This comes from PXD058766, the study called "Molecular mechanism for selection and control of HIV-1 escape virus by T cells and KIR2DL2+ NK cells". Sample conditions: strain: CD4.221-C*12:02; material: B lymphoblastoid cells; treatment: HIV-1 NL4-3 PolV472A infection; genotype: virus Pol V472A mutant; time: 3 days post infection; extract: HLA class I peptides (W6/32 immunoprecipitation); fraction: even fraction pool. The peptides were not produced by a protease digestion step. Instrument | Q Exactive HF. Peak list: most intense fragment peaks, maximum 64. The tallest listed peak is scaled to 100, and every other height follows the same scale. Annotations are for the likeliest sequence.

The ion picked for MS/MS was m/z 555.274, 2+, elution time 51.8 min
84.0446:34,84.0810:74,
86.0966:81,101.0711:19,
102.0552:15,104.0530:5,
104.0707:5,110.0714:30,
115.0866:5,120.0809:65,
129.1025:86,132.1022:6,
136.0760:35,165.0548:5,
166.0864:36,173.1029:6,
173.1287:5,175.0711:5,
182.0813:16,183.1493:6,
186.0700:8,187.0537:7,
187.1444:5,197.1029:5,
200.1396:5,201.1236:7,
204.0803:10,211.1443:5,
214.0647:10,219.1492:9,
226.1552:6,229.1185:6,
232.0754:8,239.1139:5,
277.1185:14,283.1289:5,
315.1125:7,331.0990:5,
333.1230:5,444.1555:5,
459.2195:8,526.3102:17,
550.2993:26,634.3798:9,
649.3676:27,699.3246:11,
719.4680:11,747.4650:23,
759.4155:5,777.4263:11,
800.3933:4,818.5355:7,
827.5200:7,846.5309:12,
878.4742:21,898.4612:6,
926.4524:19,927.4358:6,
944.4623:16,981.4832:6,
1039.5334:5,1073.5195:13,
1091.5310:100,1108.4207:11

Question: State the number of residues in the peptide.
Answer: 9 residues in total.

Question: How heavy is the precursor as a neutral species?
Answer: A neutral mass of 1108.533 Da follows from (m/z − 1.00728) × 2.

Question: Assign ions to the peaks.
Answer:
y(1) +F	166.0864
y(4) +RVE	550.2993
y(5) +V	649.3676
y(6) +Q	777.4263
y(7) +T	878.4742
y(8) +C	981.4832
b(2) +QC	232.0754
b(3) +T	333.1230
b(8)	944.4623
y(2)-H2O	277.1185
y(6)-H2O	759.4155
b(2)-H2O	214.0647
b(3)-H2O	315.1125
b(4)-NH3	444.1555
b(6)-NH3	699.3246
b(8)-H2O	926.4524
b(8)-NH3	927.4358
a(1)	101.0711
a(2)	204.0803
imm(E-H2O)	84.0446
imm(E)	102.0552
imm(F)	120.0809

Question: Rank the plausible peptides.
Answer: QCTQVRVEF (99%)